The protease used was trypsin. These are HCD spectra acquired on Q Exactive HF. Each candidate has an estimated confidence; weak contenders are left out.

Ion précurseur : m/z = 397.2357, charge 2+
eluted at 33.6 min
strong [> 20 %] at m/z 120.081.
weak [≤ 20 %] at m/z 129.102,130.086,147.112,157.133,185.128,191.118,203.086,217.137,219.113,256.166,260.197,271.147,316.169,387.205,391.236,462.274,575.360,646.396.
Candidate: FALAMLK
Estimated confidence: 99%
Precursor error: +0.1 ppm
Share of listed intensity explained: 99%
Bonds covered: 6 of 6
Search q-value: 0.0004
Precursor neutral mass: 792.457 Da
Residues the ladder does not order: none
Marked peaks: {"147.112": "y1", "260.197": "y2", "391.236": "y3", "462.274": "y4", "575.360": "y5", "646.396": "y6", "219.113": "b2", "129.102": "y1-18", "130.086": "y1-17", "191.118": "a2", "157.133": "internal AL-28", "185.128": "internal AL", "203.086": "internal AM", "256.166": "internal ALA", "316.169": "internal LAM", "387.205": "internal ALAM", "120.081": "immonium F"}